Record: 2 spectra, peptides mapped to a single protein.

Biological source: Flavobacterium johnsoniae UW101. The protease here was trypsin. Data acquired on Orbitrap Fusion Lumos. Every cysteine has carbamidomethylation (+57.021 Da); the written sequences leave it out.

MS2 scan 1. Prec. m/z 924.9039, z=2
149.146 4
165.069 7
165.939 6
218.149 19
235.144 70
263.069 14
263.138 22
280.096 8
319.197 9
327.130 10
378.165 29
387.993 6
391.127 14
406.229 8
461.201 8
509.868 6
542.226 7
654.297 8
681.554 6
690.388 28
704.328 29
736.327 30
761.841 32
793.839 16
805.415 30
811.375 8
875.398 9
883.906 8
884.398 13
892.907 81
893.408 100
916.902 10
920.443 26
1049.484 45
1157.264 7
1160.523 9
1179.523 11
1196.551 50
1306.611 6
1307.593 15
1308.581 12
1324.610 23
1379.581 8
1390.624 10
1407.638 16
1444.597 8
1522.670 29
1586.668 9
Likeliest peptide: YVDM(+15.99)QFEDDRQSTAK
Posterior probability: 99%
Peak labels:
218.149 y2
235.144 a2
263.069 DM(+15.99) internal
263.138 b2
319.197 y3
378.165 b3
391.127 DM(+15.99)Q internal
406.229 y4
461.201 b4-64
654.297 y11-17^2
690.388 y6
704.328 y12-64^2
736.327 y12^2
761.841 y13-64^2
793.839 y13^2
805.415 y7
892.907 precursor-64^2
893.408 precursor-64^2+i
920.443 y8
1049.484 y9
1179.523 y10-17
1196.551 y10
1306.611 y11-18
1307.593 y11-17
1324.610 y11
1379.581 b11-64
1522.670 y13-64
1586.668 y13

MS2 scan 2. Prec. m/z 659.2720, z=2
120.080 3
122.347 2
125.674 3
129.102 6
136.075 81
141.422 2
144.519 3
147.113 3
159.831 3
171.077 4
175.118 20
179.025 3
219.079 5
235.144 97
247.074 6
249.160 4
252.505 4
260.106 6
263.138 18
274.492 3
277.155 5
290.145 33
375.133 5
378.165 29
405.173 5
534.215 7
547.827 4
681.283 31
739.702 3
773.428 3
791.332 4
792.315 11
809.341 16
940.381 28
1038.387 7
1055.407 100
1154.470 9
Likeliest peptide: YVDMQFEDDR
Posterior probability: 99%
Peak labels:
120.080 imm(F)
136.075 imm(Y)
175.118 y1
219.079 DM-28 internal
235.144 a2
247.074 DM internal
260.106 MQ internal
263.138 b2
290.145 y2
375.133 DMQ internal
378.165 b3
405.173 y3
534.215 y4
681.283 y5
791.332 y6-18
792.315 y6-17
809.341 y6
940.381 y7
1038.387 y8-17
1055.407 y8
1154.470 y9

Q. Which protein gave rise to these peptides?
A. CarboxypepD_reg-like domain-containing protein (Fjoh_1771, A5FJ21).

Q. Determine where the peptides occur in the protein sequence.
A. YVDMQFEDDR (126-135), YVDMQFEDDRQSTAK (126-140).

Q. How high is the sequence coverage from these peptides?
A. They cover 15 of 249 residues (6%).